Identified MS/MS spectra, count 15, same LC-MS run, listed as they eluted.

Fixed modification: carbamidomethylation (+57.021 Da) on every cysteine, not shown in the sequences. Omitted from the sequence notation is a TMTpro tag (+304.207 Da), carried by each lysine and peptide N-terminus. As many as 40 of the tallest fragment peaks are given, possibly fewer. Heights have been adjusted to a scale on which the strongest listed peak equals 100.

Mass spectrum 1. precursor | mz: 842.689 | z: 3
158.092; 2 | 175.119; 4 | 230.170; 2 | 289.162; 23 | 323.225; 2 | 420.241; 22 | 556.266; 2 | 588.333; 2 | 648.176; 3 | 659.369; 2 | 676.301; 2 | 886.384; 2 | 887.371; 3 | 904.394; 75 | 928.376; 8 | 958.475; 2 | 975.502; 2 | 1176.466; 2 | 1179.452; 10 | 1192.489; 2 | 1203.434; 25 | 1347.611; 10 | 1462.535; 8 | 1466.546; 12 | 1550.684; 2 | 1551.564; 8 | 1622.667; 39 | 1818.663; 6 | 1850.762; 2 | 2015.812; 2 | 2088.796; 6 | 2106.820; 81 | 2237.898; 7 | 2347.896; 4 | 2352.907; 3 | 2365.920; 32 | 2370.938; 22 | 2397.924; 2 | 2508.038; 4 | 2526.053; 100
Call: DPAACRPCDCDPMGSQDGGR (90%)
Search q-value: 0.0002
Peaks accounted for:
158.092: y1-NH3+
175.119: y1+
289.162: y3+
420.241: b1+
556.266: int PAACR
588.333: b3+
648.176: int PCDCD
659.369: b4+
676.301: y7+
886.384: y9-H2O+
887.371: y9-NH3+
904.394: y9+
958.475: b6-NH3+
975.502: b6+
1176.466: b19++
1179.452: y11+
1347.611: b9+
1551.564: y14+
1622.667: b11+
1850.762: b13+
2088.796: y19-H2O+
2106.820: y19+
2237.898: b17+
2526.053: p+

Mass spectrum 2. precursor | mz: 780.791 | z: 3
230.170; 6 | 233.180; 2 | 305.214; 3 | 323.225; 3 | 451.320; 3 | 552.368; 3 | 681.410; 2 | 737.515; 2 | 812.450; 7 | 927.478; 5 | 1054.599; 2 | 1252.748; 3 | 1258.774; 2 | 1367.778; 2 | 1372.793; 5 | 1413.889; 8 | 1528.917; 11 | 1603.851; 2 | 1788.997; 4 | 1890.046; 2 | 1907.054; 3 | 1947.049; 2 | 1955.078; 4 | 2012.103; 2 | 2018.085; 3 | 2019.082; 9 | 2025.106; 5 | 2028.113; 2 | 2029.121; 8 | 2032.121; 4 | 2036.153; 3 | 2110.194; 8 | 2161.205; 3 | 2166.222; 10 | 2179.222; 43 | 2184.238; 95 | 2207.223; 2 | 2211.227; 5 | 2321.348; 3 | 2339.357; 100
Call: KKEDDMETK (90%)
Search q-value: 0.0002
Peaks accounted for:
305.214: whole tag
451.320: y1+
552.368: y2+
681.410: y3+
737.515: b1+
812.450: y4+
927.478: y5+
1413.889: b4+
1528.917: b5+
1603.851: y8+
1788.997: b7+
1890.046: b8+

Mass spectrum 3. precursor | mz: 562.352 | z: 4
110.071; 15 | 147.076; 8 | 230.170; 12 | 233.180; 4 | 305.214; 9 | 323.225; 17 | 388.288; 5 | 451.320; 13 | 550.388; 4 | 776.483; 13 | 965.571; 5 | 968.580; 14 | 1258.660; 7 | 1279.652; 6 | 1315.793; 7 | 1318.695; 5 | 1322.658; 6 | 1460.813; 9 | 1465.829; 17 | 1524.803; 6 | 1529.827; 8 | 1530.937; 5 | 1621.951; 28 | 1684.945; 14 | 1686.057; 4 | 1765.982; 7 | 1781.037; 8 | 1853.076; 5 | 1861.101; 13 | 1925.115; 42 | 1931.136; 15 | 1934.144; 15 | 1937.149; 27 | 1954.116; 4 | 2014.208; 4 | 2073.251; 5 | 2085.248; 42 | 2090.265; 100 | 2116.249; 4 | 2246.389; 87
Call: DEGKKPEVK (90%)
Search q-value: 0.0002
Peaks accounted for:
305.214: whole tag
451.320: y1+
550.388: y2+
776.483: y4+
2246.389: p+

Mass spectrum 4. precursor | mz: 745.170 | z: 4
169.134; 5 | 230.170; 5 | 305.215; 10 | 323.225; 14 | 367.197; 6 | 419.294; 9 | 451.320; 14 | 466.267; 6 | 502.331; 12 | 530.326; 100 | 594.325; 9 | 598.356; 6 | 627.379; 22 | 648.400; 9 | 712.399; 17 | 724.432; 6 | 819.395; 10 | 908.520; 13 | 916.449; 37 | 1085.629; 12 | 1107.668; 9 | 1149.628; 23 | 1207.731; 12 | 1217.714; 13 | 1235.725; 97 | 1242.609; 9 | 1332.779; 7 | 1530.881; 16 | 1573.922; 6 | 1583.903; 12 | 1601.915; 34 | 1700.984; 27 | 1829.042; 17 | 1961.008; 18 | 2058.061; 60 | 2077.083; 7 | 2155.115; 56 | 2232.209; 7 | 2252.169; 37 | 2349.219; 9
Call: EKGPSQPPTAVQPSGPVNM(ox)K (99%)
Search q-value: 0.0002
Peaks accounted for:
305.215: whole tag
367.197: int PPTA
451.320: y1+
466.267: int PPTAV
594.325: int PPTAVQ
598.356: y2+
648.400: y3-CH4SO+
712.399: y3+
908.520: y5+
1085.629: y8-CH4SO+
1107.668: b5+
1149.628: y8+
1207.731: a6+
1217.714: b6-H2O+
1235.725: b6+
1332.779: b7+
1530.881: b9+
1573.922: a10+
1583.903: b10-H2O+
1601.915: b10+
1700.984: b11+
1829.042: b12+

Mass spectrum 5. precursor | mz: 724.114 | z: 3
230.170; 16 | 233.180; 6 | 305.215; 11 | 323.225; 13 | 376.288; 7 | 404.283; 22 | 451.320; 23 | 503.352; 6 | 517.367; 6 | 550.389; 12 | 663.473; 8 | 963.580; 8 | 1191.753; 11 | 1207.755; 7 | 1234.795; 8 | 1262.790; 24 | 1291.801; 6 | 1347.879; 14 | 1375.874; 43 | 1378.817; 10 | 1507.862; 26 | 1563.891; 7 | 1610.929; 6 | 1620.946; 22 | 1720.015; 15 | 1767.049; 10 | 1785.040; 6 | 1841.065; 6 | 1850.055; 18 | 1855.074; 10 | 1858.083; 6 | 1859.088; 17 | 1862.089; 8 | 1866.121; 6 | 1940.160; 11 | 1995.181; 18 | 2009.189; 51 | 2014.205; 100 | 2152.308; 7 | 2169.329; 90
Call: VLKEEGNELVK (99%)
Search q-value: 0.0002
Peaks accounted for:
305.215: whole tag
376.288: a1+
404.283: b1+
451.320: y1+
517.367: b2+
550.389: y2+
663.473: y3+
963.580: y6+
1207.755: b5+
1378.817: b7+
1507.862: b8+
1620.946: b9+
1720.015: b10+
1767.049: y10+

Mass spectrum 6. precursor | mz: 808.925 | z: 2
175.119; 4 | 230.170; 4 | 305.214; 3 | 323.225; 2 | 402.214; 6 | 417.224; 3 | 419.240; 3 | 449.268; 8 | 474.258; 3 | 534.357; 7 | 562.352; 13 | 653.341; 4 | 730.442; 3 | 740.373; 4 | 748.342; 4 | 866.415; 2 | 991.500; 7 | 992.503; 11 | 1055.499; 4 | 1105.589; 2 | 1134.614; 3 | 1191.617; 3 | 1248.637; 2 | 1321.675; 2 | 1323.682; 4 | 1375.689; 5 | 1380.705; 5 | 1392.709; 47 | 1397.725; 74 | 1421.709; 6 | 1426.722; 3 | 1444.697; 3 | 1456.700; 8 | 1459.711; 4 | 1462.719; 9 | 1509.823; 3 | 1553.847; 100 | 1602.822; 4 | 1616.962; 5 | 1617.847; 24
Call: GSIPAM(ox)SYAPFR (90%)
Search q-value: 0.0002
Peaks accounted for:
175.119: y1+
305.214: whole tag
402.214: y3-NH3+
419.240: y3+
449.268: b2+
534.357: a3+
562.352: b3+
653.341: y5+
730.442: b5+
740.373: y6+
991.500: y9-CH4SO+
1055.499: y9+
1134.614: b9-CH4SO+
1191.617: y11-CH4SO+

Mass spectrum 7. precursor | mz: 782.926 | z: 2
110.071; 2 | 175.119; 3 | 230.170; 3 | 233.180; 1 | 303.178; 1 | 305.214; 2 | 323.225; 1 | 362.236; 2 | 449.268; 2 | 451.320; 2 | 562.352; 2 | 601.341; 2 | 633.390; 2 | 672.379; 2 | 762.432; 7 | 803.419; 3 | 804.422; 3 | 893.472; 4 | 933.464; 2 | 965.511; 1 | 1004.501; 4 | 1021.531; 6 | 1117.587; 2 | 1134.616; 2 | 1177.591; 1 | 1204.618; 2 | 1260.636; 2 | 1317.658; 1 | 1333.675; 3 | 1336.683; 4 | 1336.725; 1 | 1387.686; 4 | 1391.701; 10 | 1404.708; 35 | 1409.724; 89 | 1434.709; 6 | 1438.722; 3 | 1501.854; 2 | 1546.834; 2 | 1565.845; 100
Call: GSLAEMAGLQAGR (90%)
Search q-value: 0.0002
Peaks accounted for:
175.119: y1+
303.178: y3+
305.214: whole tag
362.236: b1+
449.268: b2+
562.352: b3+
601.341: y6+
633.390: b4+
672.379: y7+
762.432: b5+
803.419: y8+
893.472: b6+
1021.531: b8+
1134.616: b9+

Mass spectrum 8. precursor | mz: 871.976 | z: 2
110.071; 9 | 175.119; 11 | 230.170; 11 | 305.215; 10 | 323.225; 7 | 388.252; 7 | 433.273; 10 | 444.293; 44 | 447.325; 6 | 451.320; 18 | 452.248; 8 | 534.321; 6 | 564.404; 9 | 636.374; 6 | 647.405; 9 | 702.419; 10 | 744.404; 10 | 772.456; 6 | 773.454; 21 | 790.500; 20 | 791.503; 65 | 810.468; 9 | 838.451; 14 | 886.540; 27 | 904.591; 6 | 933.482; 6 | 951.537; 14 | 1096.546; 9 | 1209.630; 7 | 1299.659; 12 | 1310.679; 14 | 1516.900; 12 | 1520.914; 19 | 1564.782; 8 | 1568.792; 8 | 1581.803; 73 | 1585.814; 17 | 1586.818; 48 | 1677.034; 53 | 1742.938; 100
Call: QTLYTCLDVGLR (99%)
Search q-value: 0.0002
Peaks accounted for:
175.119: y1+
305.215: whole tag
433.273: b1+
444.293: y4+
534.321: b2+
647.405: b3+
810.468: b4+
933.482: y8+
1096.546: y9+
1209.630: y10+
1299.659: b8+
1310.679: y11+
1742.938: p+

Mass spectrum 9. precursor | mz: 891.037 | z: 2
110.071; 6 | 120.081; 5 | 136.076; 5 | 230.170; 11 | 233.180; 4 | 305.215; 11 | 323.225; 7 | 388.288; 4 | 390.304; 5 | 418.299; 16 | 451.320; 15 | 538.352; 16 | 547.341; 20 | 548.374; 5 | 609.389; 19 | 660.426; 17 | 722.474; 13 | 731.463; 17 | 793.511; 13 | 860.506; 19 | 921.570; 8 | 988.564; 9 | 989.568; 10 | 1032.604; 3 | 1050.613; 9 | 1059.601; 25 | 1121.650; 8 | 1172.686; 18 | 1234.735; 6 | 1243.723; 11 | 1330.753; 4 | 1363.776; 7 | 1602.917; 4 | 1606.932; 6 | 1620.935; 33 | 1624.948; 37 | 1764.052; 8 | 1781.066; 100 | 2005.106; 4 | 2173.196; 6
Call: LELAEQALASK (99%)
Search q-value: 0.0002
Peaks accounted for:
305.215: whole tag
390.304: a1+
418.299: b1+
451.320: y1+
538.352: y2+
547.341: b2+
609.389: y3+
660.426: b3+
722.474: y4+
731.463: b4+
793.511: y5+
860.506: b5+
921.570: y6+
988.564: b6+
989.568: b6+ isotope
1032.604: y7-H2O+
1050.613: y7+
1059.601: b7+
1121.650: y8+
1172.686: b8+
1234.735: y9+
1243.723: b9+
1330.753: b10+
1363.776: y10+
1781.066: p+

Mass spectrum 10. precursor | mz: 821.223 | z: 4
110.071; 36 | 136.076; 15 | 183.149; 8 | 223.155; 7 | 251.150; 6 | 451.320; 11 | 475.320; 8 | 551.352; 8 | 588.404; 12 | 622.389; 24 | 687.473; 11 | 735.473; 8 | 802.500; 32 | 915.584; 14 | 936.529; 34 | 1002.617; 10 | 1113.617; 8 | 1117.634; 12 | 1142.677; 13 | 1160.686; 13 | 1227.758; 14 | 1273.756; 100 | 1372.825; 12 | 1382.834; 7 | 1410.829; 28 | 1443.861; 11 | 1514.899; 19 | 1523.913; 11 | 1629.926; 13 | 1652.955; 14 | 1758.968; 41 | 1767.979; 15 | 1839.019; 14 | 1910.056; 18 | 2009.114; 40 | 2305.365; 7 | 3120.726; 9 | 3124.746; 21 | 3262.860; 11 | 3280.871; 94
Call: AVLVDLSGTLHIEDAAVPGAQEALKR (99%)
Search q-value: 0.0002
Peaks accounted for:
110.071: imm. H
223.155: int LH-CO
251.150: int LH
475.320: b2+
588.404: b3+
687.473: b4+
802.500: b5+
915.584: b6+
936.529: y15++
1002.617: b7+
1142.677: b9-H2O+
1160.686: b9+
1372.825: y10+
1382.834: a11+
1410.829: b11+
1443.861: y11+
1514.899: y12+
1523.913: b12+
1629.926: y13+
1652.955: b13+
1758.968: y14+
1767.979: b14+
1839.019: b15+
1910.056: b16+
2009.114: b17+

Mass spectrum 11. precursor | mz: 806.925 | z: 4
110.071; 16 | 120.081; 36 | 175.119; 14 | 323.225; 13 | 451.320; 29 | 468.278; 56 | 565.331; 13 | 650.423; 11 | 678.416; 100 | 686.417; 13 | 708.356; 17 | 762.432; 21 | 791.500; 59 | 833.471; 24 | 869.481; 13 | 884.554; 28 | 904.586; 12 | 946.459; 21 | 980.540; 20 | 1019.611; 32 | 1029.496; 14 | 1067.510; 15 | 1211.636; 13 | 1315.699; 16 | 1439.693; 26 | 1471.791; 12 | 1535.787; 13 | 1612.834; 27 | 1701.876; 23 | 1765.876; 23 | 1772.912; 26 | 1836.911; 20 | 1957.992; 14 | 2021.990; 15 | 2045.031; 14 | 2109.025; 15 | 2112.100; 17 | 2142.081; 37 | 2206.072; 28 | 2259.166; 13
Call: YPLIIDPSGQATEFIM(ox)NEYKDR (99%)
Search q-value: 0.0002
Peaks accounted for:
120.081: imm. F
175.119: y1+
468.278: b1+
565.331: b2+
650.423: a3+
678.416: b3+
791.500: b4+
904.586: b5+
1019.611: b6+
1211.636: y7-CH4SO+
1471.791: y9-CH4SO+
1535.787: y9+
1612.834: p++
1701.876: y11-CH4SO+
1765.876: y11+
1772.912: y12-CH4SO+
1836.911: y12+
1957.992: y14-CH4SO+
2021.990: y14+
2045.031: y15-CH4SO+
2109.025: y15+
2142.081: y16-CH4SO+
2206.072: y16+
Probable second peptide in the scan: TLQDAFPGAFGDLYTQNTR [z=3] - b4+ 762.432, b5+ 833.471, b6+ 980.540, y9+ 1067.510, y13+ 1439.693

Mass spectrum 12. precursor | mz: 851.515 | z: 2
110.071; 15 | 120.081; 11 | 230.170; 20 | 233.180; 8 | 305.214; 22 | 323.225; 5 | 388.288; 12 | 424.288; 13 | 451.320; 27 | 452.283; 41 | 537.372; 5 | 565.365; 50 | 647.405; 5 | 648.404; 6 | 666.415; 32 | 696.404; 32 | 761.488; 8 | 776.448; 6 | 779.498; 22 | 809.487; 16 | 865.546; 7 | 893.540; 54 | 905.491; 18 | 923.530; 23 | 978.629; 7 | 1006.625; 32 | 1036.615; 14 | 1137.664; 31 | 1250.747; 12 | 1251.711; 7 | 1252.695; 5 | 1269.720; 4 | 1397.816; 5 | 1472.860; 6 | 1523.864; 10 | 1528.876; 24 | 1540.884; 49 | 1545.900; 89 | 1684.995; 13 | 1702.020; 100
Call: FLTLNIMNK (99%)
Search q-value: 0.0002
Peaks accounted for:
120.081: imm. F
305.214: whole tag
424.288: a1+
451.320: y1+
452.283: b1+
537.372: a2+
565.365: b2+
648.404: b3-H2O+
666.415: b3+
696.404: y3+
761.488: b4-H2O+
779.498: b4+
809.487: y4+
865.546: a5+
893.540: b5+
923.530: y5+
978.629: a6+
1006.625: b6+
1036.615: y6+
1137.664: b7+
1250.747: y8+
1251.711: b8+
1702.020: p+

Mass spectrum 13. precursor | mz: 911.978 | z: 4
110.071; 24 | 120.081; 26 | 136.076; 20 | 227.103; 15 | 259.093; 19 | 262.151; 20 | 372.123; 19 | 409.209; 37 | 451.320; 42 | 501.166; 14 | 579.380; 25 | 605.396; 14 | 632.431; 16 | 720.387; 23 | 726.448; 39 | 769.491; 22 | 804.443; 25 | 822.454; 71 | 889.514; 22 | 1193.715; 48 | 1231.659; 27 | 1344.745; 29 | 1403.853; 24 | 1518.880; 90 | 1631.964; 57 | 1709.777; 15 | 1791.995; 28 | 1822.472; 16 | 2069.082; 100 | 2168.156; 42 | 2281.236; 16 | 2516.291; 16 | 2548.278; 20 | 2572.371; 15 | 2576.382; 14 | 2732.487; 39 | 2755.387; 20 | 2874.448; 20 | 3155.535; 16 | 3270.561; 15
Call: DKLNNPLDICYDVLCENAYFQK (90%)
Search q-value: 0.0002
Peaks accounted for:
120.081: imm. F
136.076: imm. Y
451.320: y1+
579.380: y2+
726.448: y3+
889.514: y4+
1193.715: b5+
1403.853: b7+
1518.880: b8+
1631.964: b9+
1791.995: b10+

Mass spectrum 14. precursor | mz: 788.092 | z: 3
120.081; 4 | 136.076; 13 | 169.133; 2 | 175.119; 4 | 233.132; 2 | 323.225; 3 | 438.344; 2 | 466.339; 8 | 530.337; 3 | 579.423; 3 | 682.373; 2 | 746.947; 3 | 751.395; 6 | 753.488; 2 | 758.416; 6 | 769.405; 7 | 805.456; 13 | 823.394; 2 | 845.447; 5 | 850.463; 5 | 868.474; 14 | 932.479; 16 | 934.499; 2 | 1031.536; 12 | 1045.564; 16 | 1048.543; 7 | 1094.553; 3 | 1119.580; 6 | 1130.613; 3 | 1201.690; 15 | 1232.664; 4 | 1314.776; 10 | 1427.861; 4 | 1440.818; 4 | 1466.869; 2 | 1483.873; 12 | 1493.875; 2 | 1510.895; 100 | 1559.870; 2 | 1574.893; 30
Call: FTESVYVLANEPSVALYR (99%)
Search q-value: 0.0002
Peaks accounted for:
120.081: imm. F
136.076: imm. Y
175.119: y1+
682.373: b3+
751.395: b4-H2O+
769.405: b4+
805.456: y7+
850.463: b5-H2O+
868.474: b5+
934.499: y8+
1031.536: b6+
1048.543: y9+
1119.580: y10+
1130.613: b7+
1232.664: y11+

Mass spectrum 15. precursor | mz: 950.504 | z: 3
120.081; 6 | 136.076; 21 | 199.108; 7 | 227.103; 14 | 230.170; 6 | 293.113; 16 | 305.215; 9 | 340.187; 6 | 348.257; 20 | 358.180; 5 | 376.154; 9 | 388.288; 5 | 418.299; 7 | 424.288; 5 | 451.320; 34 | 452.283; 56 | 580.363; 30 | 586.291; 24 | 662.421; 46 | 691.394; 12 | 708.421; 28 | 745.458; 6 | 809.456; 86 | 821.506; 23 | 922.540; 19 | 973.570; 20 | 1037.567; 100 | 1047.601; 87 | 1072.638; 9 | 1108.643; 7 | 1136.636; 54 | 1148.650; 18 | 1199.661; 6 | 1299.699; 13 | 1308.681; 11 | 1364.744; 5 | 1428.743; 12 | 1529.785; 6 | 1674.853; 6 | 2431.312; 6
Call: FPLM(ox)LDVYELCTPELQEK (99%)
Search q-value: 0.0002
Peaks accounted for:
120.081: imm. F
136.076: imm. Y
199.108: int TP
227.103: int PE
293.113: int YE
305.215: whole tag
340.187: int PEL
358.180: int PLM(ox)
376.154: int M(ox)LD
424.288: a1+
451.320: y1+
452.283: b1+
580.363: y2+
586.291: int PLM(ox)LD
662.421: b3+
691.394: y3-NH3+
708.421: y3+
745.458: b4-CH4SO+
809.456: b4+
821.506: y4+
922.540: b5+
973.570: b6-CH4SO+
1037.567: b6+
1047.601: y6+
1072.638: b7-CH4SO+
1108.643: a7+
1136.636: b7+
1148.650: y7+
1299.699: b8+
1308.681: y8+
1364.744: b9-CH4SO+
1428.743: b9+

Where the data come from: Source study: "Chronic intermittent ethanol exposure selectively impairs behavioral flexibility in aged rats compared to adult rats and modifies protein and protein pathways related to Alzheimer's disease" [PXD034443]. Derived from Rattus norvegicus. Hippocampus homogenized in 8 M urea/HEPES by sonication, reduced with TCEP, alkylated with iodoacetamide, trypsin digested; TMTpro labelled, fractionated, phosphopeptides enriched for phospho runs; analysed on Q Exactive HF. Experimental condition: material: hippocampus; time: young adult (8 weeks old at start); tmt mix: ethanol gavage and water gavage rats; fraction: 6. Proteins were subjected to digestion with trypsin. Spectra from Q Exactive HF.